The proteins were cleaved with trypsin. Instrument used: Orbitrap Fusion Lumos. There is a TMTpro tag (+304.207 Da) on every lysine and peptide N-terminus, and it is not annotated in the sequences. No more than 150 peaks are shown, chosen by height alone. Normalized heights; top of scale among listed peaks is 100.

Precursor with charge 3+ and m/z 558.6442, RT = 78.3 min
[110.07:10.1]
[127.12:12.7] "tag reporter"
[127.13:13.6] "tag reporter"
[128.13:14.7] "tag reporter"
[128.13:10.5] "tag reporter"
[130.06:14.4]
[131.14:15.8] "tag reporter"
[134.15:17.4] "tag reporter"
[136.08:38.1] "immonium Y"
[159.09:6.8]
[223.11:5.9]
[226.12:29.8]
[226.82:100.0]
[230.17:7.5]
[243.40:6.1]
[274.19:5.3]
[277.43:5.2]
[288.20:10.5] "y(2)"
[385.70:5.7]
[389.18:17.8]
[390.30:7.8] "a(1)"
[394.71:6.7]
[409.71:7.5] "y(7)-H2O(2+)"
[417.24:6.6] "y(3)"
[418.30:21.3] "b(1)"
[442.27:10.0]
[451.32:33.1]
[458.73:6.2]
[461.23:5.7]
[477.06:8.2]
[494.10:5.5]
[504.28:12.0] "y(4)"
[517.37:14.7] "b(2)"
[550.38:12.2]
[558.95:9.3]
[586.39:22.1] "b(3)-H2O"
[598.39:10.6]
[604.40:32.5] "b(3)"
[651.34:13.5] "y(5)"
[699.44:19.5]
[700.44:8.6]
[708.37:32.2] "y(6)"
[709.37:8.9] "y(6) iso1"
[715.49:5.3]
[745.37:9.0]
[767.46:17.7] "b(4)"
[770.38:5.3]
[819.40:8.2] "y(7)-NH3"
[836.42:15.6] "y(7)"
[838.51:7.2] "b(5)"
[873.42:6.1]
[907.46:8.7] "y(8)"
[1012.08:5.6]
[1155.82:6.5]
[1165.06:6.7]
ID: IVSYAQGFSQ[+0.9840]LR - 99%
Modified residues: deamidation on Q10
Error: -0.1 ppm
Explained intensity: 48%
Backbone bonds with an ion: 10 of 11
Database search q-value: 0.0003
Measured neutral mass: 1672.911 Da
Order taken from the database: L11-R12